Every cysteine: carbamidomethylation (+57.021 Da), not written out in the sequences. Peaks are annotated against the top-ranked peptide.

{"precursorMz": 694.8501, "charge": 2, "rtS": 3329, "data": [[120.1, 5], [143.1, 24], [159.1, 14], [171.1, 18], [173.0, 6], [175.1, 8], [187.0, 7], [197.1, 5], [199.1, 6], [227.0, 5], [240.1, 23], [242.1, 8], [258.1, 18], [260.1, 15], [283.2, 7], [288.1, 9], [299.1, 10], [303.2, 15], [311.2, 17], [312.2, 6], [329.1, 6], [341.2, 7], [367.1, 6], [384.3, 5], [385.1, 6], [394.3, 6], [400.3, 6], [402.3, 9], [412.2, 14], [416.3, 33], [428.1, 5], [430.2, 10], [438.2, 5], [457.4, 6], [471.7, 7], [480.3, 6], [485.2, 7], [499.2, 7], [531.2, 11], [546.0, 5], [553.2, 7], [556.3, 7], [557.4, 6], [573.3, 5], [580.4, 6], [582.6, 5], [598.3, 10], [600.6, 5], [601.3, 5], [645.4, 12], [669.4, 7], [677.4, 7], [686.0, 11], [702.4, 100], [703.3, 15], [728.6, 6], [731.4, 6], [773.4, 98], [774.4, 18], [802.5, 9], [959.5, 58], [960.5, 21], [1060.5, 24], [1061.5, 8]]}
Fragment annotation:
175.1	y1
303.2	y3
416.3	y4
531.2	y5
645.4	y6
702.4	y7
773.4	y8
959.5	y9
480.3	y9++
1060.5	y10
171.1	b2
258.1	b3
329.1	b4
430.2	b5
240.1	b3-H2O
311.2	b4-H2O
412.2	b5-H2O
598.3	b6-H2O
669.4	b7-H2O
143.1	a2
402.3	a5
686.0	parent-H2O++
159.1	immonium W
703.3	y7 M+1
774.4	y8 M+1
960.5	y9 M+1
1061.5	y10 M+1
Match: GLSATWAGNDIGAR (secure)
Modifications: none
Molecular formula: C59H93N19O20
Calculated monoisotopic mass: 1387.6844 Da
Precursor mass error: +0.9 ppm
Intensity explained: 72%
Cleavages seen: 11 of 13
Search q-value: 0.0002
From protein: Ribonuclease D (rnd, A0ABU5LL19)
Neutral mass: 1387.686 Da
Order taken from the database: G1-L2, G12-A13

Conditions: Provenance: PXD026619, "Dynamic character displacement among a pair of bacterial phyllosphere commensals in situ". Species listed for the study: Rhizobium sp. Leaf68 and Sphingomonas sp. Leaf257. For digestion, trypsin was used. Mass spectrometer: Orbitrap Fusion. Fragmentation method: HCD. Fragment masses are of low resolution, good to about 0.5 m/z.